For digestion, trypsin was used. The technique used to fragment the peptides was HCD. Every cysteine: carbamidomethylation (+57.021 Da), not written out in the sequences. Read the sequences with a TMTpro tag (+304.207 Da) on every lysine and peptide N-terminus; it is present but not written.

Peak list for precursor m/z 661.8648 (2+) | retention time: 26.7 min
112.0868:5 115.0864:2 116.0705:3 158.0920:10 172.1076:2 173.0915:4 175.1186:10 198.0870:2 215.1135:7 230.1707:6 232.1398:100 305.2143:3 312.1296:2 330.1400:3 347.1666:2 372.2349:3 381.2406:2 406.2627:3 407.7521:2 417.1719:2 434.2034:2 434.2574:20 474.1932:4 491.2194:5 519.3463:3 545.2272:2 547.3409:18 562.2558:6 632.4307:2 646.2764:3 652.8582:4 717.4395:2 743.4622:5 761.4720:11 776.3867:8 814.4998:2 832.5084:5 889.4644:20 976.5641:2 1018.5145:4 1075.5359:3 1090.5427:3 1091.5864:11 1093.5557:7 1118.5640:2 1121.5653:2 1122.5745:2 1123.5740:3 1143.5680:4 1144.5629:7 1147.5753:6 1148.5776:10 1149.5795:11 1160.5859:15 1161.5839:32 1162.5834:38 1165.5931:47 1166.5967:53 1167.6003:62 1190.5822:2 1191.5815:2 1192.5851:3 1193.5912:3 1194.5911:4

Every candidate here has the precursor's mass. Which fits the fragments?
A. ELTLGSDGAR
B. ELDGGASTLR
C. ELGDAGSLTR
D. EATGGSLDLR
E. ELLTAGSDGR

E, i.e. ELLTAGSDGR.

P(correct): 99%
Peak identities: 175.1186 y1 +R, 232.1398 y2 +G, 347.1666 y3 +D, 434.2034 y4 +S, 491.2194 y5 +G, 562.2558 y6 +A, 776.3867 y8 +LT, 889.4644 y9 +L, 434.2574 b1 +E, 547.3409 b2 +L, 761.4720 b4 +LT, 832.5084 b5 +A, 976.5641 b7 +GS, 1091.5864 b8 +D, 158.0920 y1-17, 215.1135 y2-17, 330.1400 y3-17, 417.1719 y4-17, 474.1932 y5-17, 545.2272 y6-17, 646.2764 y7-17, 743.4622 b4-18, 814.4998 b5-18, 406.2627 a1, 519.3463 a2, 632.4307 a3, 652.8582 parent-18^2, 173.0915 int TA, 112.0868 imm R-17, 305.2143 intact tag